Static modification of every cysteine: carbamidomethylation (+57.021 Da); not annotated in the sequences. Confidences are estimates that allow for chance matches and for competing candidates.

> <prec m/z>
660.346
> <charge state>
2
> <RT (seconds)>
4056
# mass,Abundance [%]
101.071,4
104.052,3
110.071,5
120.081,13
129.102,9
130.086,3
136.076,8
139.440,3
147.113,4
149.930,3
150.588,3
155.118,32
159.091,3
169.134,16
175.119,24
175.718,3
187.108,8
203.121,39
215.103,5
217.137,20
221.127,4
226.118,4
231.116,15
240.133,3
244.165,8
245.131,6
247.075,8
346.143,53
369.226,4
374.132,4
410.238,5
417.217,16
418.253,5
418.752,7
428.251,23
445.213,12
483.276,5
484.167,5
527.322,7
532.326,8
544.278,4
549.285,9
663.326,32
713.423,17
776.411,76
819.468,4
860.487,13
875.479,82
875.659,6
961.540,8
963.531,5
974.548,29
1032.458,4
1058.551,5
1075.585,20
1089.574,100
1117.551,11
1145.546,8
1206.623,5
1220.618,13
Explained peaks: immonium M = 104.052 | y1 = 175.119 | int. DV-CO = 187.108 | a2 = 203.121 | int. DV = 215.103 | b2 = 231.116 | int. MD = 247.075 | b3 = 346.143 | a4 = 417.217 | b4 = 445.213 | b5 = 544.278 | y4 = 549.285 | y5 = 663.326 | y6 = 776.411 | y7 = 875.479 | y8 = 974.548 | y9 = 1089.574 | y10 = 1220.618
Peptide matches:
  VMDVVLNCTIR: 0.99
PTMs: only the fixed ones
Formula: C55H98N16O17S2
Intensity explained: 61%
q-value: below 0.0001
Protein's organism: Toxoplasma gondii
Neutral mass: 1318.677 Da
Order not shown by the fragments: C8-I10

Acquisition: The biological source of the sample is Toxoplasma gondii ME49. Sample details: strain: ME49; extract: in-gel tryptic digest. Proteolytic enzyme: trypsin. For these measurements the instrument was Orbitrap Eclipse.